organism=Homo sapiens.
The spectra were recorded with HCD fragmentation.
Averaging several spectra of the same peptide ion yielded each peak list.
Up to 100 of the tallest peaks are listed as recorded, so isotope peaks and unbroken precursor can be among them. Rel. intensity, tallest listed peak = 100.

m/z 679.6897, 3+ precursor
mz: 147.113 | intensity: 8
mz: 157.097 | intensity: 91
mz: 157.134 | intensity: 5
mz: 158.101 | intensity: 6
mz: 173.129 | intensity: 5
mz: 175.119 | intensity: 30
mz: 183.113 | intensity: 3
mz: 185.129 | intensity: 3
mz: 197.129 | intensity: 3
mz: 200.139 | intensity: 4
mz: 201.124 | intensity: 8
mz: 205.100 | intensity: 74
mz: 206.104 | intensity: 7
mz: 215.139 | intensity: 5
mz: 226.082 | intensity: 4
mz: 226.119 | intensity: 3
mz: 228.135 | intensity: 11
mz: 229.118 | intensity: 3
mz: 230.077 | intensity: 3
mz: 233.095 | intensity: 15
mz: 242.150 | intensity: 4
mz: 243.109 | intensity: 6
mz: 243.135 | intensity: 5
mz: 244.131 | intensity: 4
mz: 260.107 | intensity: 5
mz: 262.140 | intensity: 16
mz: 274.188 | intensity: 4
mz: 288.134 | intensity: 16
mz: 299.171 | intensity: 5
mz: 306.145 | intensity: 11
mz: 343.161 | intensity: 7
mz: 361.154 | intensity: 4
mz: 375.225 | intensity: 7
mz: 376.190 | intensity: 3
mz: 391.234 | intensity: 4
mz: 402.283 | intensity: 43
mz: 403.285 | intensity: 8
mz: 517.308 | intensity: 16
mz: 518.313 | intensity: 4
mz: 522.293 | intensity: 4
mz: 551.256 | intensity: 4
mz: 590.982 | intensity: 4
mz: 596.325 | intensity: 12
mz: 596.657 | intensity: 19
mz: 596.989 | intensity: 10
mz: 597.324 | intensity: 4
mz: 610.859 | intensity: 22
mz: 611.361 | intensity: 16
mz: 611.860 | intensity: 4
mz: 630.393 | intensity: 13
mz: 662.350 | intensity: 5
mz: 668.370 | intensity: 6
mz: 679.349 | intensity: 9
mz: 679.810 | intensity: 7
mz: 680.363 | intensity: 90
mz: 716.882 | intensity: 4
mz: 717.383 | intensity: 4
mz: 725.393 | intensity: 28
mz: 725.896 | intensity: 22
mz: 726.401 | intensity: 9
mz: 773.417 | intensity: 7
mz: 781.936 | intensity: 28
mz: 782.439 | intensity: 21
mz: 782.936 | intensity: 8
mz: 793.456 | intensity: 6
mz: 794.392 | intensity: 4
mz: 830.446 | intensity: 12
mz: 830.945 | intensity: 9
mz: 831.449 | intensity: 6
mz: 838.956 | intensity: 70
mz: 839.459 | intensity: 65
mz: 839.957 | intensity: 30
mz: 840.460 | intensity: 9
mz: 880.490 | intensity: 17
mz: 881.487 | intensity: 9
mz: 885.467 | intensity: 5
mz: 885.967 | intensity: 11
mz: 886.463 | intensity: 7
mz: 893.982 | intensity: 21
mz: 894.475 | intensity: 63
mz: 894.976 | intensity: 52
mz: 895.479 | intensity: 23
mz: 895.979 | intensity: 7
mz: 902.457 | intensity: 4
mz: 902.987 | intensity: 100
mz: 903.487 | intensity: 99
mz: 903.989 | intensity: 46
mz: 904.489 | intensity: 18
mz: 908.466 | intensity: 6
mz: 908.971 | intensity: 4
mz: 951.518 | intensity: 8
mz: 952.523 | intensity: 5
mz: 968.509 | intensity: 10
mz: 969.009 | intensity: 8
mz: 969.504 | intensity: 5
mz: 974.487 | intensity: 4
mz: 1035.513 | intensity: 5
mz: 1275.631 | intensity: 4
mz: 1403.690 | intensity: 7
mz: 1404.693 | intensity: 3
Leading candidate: TMQNLNDRLASYLDKVR
Confidence: high, 99%
Runners-up: none close
Modified residues: none
Molecular formula: C86H145N27O28S
Calculated mass: 2036.0473 Da
Matched intensity: 73%
Cleavages seen: 15 of 16
Assigned peaks: 902.987 = y15^2, 903.487 = y15^2+i, 205.100 = a2, 838.956 = y14^2, 839.459 = y14^2+i, 894.475 = y15-NH3^2, 894.976 = y15-NH3^2+i, 903.989 = y15^2+2i, 402.283 = y3, 839.957 = y14^2+2i, 175.119 = y1, 725.393 = y12^2, 781.936 = y13^2, 895.479 = y15-NH3^2+2i, 610.859 = y10^2, 725.896 = y12^2+i, 782.439 = y13^2+i, 893.982 = y15-H2O^2, 904.489 = y15^2+3i, 880.490 = y7, 517.308 = y4, 611.361 = y10^2+i, 233.095 = b2, 630.393 = y5, 830.446 = y14-NH3^2, 228.135 = int NL, 968.509 = y16^2, 830.945 = y14-NH3^2+i, 840.460 = y14^2+3i, 726.401 = y12^2+2i, 881.487 = y7+i, 951.518 = y8, 969.009 = y16^2+i, 782.936 = y13^2+2i, 403.285 = y3+i, 201.124 = int LD-CO, 773.417 = y13-NH3^2, 343.161 = int LND, 206.104 = a2+i, 895.979 = y15-NH3^2+3i, 831.449 = y14-NH3^2+2i, 243.109 = int QN, 793.456 = y6, 668.370 = y11^2, 969.504 = y16^2+2i, 260.107 = int MQ, 157.134 = int LA-CO, 952.523 = y8+i, 611.860 = y10^2+2i, 717.383 = y12-NH3^2+i, 361.154 = b3, 244.131 = int DK, 274.188 = y2, 716.882 = y12-NH3^2, 518.313 = y4+i, 200.139 = int NL-CO, 185.129 = int LA, 229.118 = int LD, 230.077 = int ND